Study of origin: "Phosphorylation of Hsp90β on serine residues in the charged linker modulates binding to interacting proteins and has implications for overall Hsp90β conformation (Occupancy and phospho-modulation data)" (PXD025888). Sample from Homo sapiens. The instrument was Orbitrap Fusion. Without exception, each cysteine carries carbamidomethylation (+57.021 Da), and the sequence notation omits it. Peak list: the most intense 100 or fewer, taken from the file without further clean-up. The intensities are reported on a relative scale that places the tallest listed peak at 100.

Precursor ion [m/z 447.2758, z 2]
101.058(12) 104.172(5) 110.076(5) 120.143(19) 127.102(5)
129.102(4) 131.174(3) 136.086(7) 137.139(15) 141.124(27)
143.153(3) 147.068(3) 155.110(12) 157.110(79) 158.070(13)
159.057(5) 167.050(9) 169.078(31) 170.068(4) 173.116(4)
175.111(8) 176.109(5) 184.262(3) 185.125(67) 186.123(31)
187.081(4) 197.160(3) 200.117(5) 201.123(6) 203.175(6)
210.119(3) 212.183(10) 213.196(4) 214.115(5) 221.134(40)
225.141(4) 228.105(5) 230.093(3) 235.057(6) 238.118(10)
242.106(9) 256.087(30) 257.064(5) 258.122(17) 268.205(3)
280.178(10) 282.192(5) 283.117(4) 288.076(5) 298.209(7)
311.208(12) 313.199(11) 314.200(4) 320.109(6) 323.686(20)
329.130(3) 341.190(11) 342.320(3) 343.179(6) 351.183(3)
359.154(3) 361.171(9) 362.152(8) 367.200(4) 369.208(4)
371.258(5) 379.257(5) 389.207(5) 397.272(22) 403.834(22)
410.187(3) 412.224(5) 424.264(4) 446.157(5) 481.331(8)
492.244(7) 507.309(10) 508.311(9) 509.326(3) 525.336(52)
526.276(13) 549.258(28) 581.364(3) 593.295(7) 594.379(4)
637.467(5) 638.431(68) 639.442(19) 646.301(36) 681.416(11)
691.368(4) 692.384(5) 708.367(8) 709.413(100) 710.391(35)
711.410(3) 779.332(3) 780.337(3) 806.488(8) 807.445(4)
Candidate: SPALQVLR(+10) (0.99)
PTMs: a heavy SILAC label on R8
Intensity explained: 31%
Protein: Small ribosomal subunit protein mS39 (PTCD3, Q96EY7)
Residues: 351-358
Observed mass: 892.537 Da
Peak labels:
y1	185.125
y2	298.209
y3	397.272
y4	525.336
y5	638.431
y7	806.488
b4	369.208
b7	709.413
y5-NH3^2+	311.208
b3-H2O	238.118
b7-NH3	692.384
a7	681.416
y5 isotope	639.442